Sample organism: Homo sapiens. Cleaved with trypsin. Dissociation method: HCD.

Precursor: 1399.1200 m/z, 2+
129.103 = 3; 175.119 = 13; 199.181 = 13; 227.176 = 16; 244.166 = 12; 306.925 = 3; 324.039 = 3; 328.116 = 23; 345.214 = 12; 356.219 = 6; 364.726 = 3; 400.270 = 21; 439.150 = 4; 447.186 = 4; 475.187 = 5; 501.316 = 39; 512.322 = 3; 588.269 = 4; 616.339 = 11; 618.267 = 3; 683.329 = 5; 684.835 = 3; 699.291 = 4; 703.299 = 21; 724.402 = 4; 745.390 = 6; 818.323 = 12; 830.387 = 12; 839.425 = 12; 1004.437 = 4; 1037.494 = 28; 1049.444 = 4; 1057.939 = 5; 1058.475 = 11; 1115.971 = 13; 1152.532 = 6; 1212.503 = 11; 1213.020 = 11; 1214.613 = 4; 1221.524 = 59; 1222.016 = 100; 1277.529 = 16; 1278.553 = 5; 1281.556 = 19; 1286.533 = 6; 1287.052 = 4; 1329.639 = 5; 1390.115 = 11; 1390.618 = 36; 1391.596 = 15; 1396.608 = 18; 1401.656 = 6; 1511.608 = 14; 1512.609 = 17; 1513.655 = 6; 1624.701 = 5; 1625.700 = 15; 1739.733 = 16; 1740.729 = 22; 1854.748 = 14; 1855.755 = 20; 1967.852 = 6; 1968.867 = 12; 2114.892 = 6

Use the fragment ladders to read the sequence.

For precursor m/z 1399.1200 and charge 2+: neutral mass 2796.225 Da.

Start at 19.018 (water plus a proton) and follow the y series from the C-terminus:
y1 175.119: +156.101 = R
y3 400.270: +225.151 = a gap that could be K + P
y4 501.316: +101.046 = T
y5 616.339: +115.023 = D
y6 745.390: +129.051 = E
y8 1037.494: +292.104 = a gap that could be E + Y
y9 1152.532: +115.038 = D
y10 1281.556: +129.024 = E
y12 1511.608: +230.052 = a gap consistent with D + D
y13 1624.701: +113.093 = L/I
y14 1739.733: +115.032 = D
y15 1854.748: +115.015 = D
y16 1967.852: +113.104 = L/I
Delta mass, final y ion to intact peptide (MH+): 829.38 = residues left unassigned

For the b series, read from the N-terminus and start from a proton (1.007):
b2 227.176: +226.169 = a gap consistent with L/I + L/I
b3 356.219: +129.043 = E
b? 683.329: +327.110 = residues left unassigned
b? 830.387: +147.058 = F

Sequence with mass gaps: (226.169 Da)E(327.110 Da)FLDDL(230.052 Da)ED(292.104 Da)EDT(225.151 Da)R. L is written for L/I.

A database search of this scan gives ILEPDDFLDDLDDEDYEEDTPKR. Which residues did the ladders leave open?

IL accounts for the 226.169 gap (calc. 226.168).
PDD accounts for the 327.110 gap (calc. 327.107).
DD accounts for the 230.052 gap (calc. 230.054).
YE accounts for the 292.104 gap (calc. 292.106).
PK accounts for the 225.151 gap (calc. 225.148).
Its calculated mass is 2796.214 Da, and the precursor gives 2796.225.

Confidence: 0.99
Ions assigned:
175.119  y1
199.181  a2
227.176  b2
328.116  internal PDD
356.219  b3
400.270  y3
475.187  internal PDDF
501.316  y4
588.269  internal PDDFL
616.339  y5
683.329  b6
703.299  internal PDDFLD
745.390  y6
830.387  b7
1037.494  y8
1049.444  y17-NH3²⁺
1057.939  y17²⁺
1152.532  y9
1212.503  y20-H2O²⁺
1221.524  y20²⁺
1222.016  y20²⁺+i
1277.529  y21-NH3²⁺
1281.556  y10
1390.115  p-H2O²⁺
1390.618  p-NH3²⁺
1396.608  y11
1401.656  b12
1511.608  y12
1512.609  y12+i
1624.701  y13
1739.733  y14
1740.729  y14+i
1854.748  y15
1855.755  y15+i
1967.852  y16
1968.867  y16+i
2114.892  y17